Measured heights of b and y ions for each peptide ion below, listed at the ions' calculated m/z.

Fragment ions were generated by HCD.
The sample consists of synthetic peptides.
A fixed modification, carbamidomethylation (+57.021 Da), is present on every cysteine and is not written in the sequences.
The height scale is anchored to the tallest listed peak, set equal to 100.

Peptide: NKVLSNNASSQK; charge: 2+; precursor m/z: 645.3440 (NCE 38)
{147.11, 17} y(1)
{243.15, 76} b(2)
{275.17, 9} y(2)
{342.21, 82} b(3)
{362.20, 27} y(3)
{421.23, 2} b(8)++
{449.24, 38} y(4)
{455.30, 11} b(4)
{520.27, 19} y(5)
{588.32, 5} y(11)++
{634.32, 17} y(6)
{748.36, 18} y(7)
{835.39, 67} y(8)
{841.45, 2} b(8)
{948.47, 100} y(9)
{1047.54, 56} y(10)

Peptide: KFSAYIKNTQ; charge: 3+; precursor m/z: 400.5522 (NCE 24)
{147.08, 70} y(1)
{248.12, 5} y(2)
{276.17, 7} b(2)
{302.18, 9} y(5)++
{355.70, 3} b(6)++
{362.17, 5} y(3)
{363.20, 9} b(3)
{383.71, 4} y(6)++
{434.24, 83} b(4)
{476.77, 12} b(8)++
{490.26, 83} y(4)
{527.29, 44} b(9)++
{597.30, 100} b(5)
{603.35, 43} y(5)
{710.39, 27} b(6)
{838.48, 7} b(7)

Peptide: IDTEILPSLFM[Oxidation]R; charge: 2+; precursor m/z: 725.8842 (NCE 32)
{175.12, 3} y(1)
{229.12, 14} b(2)
{322.15, 1} y(2)
{330.17, 10} b(3)
{383.70, 4} y(6)++
{440.24, 1} y(7)++
{459.21, 38} b(4)
{469.22, 3} y(3)
{572.29, 18} b(5)
{582.31, 1} y(4)
{669.34, 5} y(5)
{669.34, 5} y(11)++
{685.38, 4} b(6)
{766.39, 100} y(6)
{879.48, 35} y(7)
{992.56, 13} y(8)
{1121.60, 3} y(9)
{1222.65, 3} y(10)
{1337.68, 2} y(11)

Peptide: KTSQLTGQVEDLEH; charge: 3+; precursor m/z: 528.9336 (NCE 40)
{156.08, 100} y(1)
{199.61, 1} y(3)++
{223.12, 1} b(4)++
{230.15, 3} b(2)
{279.67, 1} b(5)++
{285.12, 22} y(2)
{317.18, 2} b(3)
{330.19, 5} b(6)++
{358.70, 1} b(7)++
{398.20, 14} y(3)
{445.24, 17} b(4)
{513.23, 18} y(4)
{514.24, 3} y(9)++
{558.32, 15} b(5)
{642.27, 20} y(5)
{659.37, 7} b(6)
{716.39, 5} b(7)
{741.34, 10} y(6)
{844.45, 10} b(8)
{926.42, 2} y(8)
{943.52, 1} b(9)

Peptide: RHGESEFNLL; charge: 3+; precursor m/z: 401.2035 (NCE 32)
{132.10, 45} y(1)
{147.59, 1} b(2)++
{240.62, 5} b(4)++
{245.19, 7} y(2)
{284.14, 15} b(5)++
{294.17, 6} b(2)
{348.66, 33} b(6)++
{351.19, 3} b(3)
{422.19, 11} b(7)++
{479.21, 5} b(8)++
{480.23, 21} b(4)
{567.26, 14} b(5)
{696.31, 100} b(6)
{843.37, 30} b(7)
{957.42, 23} b(8)

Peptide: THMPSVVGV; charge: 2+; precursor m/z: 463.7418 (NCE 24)
{118.09, 19} y(1)
{175.11, 100} y(2)
{239.11, 5} b(2)
{274.18, 22} y(3)
{277.62, 1} b(5)++
{327.16, 2} b(6)++
{370.15, 28} b(3)
{373.24, 1} y(4)
{376.69, 8} b(7)++
{405.20, 8} b(8)++
{460.28, 1} y(5)
{467.21, 1} b(4)
{554.24, 6} b(5)
{557.33, 1} y(6)
{653.31, 70} b(6)
{688.37, 1} y(7)
{752.38, 80} b(7)
{809.40, 27} b(8)

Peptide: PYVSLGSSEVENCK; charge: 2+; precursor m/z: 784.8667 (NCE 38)
{147.11, 9} y(1)
{261.12, 100} b(2)
{307.14, 32} y(2)
{360.19, 19} b(3)
{421.19, 27} y(3)
{447.22, 11} b(4)
{550.23, 23} y(4)
{649.30, 16} y(5)
{778.34, 4} y(6)
{865.37, 6} y(7)
{952.40, 7} y(8)
{1009.43, 20} y(9)
{1122.51, 5} y(10)
{1209.54, 12} y(11)
{1308.61, 6} y(12)

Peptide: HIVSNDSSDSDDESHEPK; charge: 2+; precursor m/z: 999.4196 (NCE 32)
{244.17, 30} y(2)
{251.15, 100} b(2)
{350.22, 25} b(3)
{510.27, 11} y(4)
{597.30, 12} y(5)
{666.32, 19} b(6)
{726.34, 10} y(6)
{813.32, 16} b(15)++
{841.37, 15} y(7)
{877.84, 25} b(16)++
{955.41, 9} b(9)
{956.40, 7} y(8)
{1043.43, 21} y(9)
{1158.45, 10} y(10)
{1245.49, 10} y(11)
{1272.50, 9} b(12)
{1332.52, 16} y(12)
{1401.54, 6} b(13)
{1447.55, 14} y(13)
{1488.57, 10} b(14)
{1648.62, 25} y(15)
{1747.69, 41} y(16)
{1754.67, 8} b(16)

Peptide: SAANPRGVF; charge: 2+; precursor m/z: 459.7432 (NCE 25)
{159.08, 60} b(2)
{166.09, 29} y(1)
{230.11, 23} b(3)
{265.15, 1} y(2)
{288.17, 4} y(5)++
{322.18, 1} y(3)
{344.16, 14} b(4)
{345.19, 4} y(6)++
{377.20, 6} b(8)++
{380.71, 13} y(7)++
{416.23, 4} y(8)++
{478.28, 2} y(4)
{575.33, 100} y(5)
{597.31, 2} b(6)
{654.33, 2} b(7)
{689.37, 53} y(6)
{753.40, 22} b(8)
{760.41, 90} y(7)
{831.45, 3} y(8)

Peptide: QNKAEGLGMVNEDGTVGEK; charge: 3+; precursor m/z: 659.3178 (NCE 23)
{147.11, 5} y(1)
{243.11, 1} b(2)
{333.18, 12} y(3)
{371.20, 4} b(7)++
{371.20, 4} b(3)
{399.71, 9} b(8)++
{432.25, 6} y(4)
{465.23, 43} b(9)++
{474.72, 15} y(9)++
{514.76, 33} b(10)++
{524.25, 20} y(10)++
{533.29, 1} y(5)
{571.28, 4} b(5)
{571.78, 13} b(11)++
{589.77, 7} y(11)++
{590.31, 16} y(6)
{618.28, 8} y(12)++
{628.30, 6} b(6)
{636.31, 9} b(12)++
{693.82, 5} b(13)++
{703.34, 3} y(14)++
{705.34, 34} y(7)
{741.39, 8} b(7)
{772.85, 1} b(15)++
{798.41, 14} b(8)
{822.39, 3} b(16)++
{834.38, 28} y(8)
{867.42, 2} y(17)++
{915.42, 5} b(18)++
{924.44, 1} y(18)++
{929.45, 26} b(9)
{948.43, 100} y(9)
{1028.52, 8} b(10)
{1047.50, 28} y(10)
{1178.54, 1} y(11)
{1235.56, 5} y(12)